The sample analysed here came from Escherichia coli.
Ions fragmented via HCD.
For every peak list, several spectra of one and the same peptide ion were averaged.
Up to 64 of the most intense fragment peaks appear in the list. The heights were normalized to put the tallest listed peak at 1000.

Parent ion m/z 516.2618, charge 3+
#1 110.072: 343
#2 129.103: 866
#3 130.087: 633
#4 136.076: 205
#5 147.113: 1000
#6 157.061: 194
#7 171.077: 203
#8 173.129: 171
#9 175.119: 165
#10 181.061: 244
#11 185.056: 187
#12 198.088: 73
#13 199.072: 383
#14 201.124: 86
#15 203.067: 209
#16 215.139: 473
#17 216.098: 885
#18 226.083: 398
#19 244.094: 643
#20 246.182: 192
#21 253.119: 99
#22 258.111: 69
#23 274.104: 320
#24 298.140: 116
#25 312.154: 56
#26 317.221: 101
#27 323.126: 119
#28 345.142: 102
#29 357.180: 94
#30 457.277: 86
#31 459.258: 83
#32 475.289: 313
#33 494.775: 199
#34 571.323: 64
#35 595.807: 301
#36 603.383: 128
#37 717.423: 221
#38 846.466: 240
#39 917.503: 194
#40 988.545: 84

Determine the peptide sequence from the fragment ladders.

The precursor sits at m/z 516.2618 with charge 3+, so the neutral mass is 1545.764 Da.

y ladder as read from the C-terminus, with water plus a proton (19.018) as the base:
y1 147.113: +128.095 = K
y2 246.182: +99.069 = V
y3 317.221: +71.039 = A
y5 475.289: +158.068 = a mass that would fit A + S, or G + T
y6 603.383: +128.094 = K
y7 717.423: +114.040 = N
y8 846.466: +129.043 = E
y9 917.503: +71.037 = A
y10 988.545: +71.042 = A
The whole peptide (MH+) lies 558.23 above the last y ion, matching an open gap

b series, read from the N-terminus, beginning at a proton (1.007):
b2 244.094: +243.087 = a mass that would fit D + Q, or E + N, or G + W
b3 357.180: +113.086 = L/I

Joining the ladders at b 357.180 and y 988.545: 202.05 = a mass that would fit D + S

The steps fix [gap 243.087]L[gap 202.05]AAENK[gap 158.068]AVK, where a mass stands for residues that they leave open. Read L as L or I.

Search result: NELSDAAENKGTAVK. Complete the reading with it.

243.087 = NE (calculated 243.086)
202.05 = SD (calculated 202.059)
158.068 = GT (calculated 158.069)
The peptide's calculated mass is 1545.763 Da.

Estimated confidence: 99%
What each peak is: y1-H2O 129.103; y1-NH3 130.087; y1 147.113; internal SD-H2O 185.056; y4-NH3²⁺ 201.124; internal SD 203.067; a2 216.098; b2-H2O 226.083; b2 244.094; y2 246.182; internal DAA 258.111; internal SDA 274.104; y3 317.221; internal SDAA 345.142; b3 357.180; y5-H2O 457.277; y9²⁺ 459.258; y5 475.289; y10²⁺ 494.775; y12²⁺ 595.807; y6 603.383; y7 717.423; y8 846.466; y9 917.503; y10 988.545